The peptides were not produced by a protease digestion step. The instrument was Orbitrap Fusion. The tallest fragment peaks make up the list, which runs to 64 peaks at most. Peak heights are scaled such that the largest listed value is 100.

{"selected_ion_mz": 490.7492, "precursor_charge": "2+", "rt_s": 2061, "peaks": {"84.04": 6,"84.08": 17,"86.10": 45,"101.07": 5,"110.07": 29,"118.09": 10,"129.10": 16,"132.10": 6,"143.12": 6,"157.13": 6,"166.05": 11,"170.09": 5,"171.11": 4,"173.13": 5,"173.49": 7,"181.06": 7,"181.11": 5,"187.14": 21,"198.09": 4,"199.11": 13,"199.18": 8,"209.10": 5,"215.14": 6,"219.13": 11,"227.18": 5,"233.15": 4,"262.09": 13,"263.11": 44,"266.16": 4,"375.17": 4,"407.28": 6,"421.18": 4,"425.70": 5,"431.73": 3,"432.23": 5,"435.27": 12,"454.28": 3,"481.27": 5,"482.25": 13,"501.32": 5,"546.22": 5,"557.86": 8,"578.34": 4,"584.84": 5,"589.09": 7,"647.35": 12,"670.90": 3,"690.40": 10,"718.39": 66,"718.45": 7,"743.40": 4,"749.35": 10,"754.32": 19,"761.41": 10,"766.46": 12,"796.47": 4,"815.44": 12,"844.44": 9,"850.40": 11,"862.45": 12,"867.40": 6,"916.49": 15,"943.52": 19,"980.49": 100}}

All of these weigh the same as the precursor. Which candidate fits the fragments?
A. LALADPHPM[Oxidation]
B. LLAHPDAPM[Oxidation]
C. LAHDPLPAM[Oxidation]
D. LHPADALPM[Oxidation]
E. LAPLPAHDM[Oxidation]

Answer: B

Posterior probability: 99%
Fragment assignments:
86.10: immonium L/I
110.07: immonium H
166.05: y1
199.11: y2-CH4SO
199.18: a2
227.18: b2
263.11: y2
407.28: a4
421.18: internal AHPD
435.27: b4
546.22: y5
647.35: b6
690.40: a7
718.39: b7
754.32: y7
815.44: b8
867.40: y8
980.49: parent